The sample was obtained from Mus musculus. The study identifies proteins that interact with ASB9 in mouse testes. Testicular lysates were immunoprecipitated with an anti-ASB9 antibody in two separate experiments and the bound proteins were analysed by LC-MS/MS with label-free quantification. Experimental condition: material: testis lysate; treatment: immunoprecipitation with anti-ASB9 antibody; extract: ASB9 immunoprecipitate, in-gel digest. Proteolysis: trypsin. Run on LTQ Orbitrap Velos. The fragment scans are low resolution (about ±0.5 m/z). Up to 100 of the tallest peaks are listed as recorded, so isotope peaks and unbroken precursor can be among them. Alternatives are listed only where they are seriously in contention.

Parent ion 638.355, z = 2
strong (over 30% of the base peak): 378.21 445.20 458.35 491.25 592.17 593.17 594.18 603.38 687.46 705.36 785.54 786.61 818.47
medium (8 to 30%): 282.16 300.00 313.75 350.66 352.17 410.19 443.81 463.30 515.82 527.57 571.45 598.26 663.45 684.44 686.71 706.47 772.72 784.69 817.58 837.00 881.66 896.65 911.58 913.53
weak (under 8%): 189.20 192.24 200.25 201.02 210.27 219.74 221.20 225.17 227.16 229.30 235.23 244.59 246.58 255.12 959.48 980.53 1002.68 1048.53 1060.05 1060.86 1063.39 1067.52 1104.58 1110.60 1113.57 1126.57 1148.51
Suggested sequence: C[Pyro-carbamidomethyl]YAITLLPTIK
Assignment confidence: 65%
Competing matches: none
Observed mass: 1274.695 Da
What each peak is:
785.54,y7
818.47,b7
786.61,y7 M+1
378.21,b3
458.35,y4
491.25,b4
705.36,b6
592.17,b5
687.46,b6-H2O
571.45,y5
684.44,y6
463.30,a4
706.47,b6 M+1
881.66,y8-NH3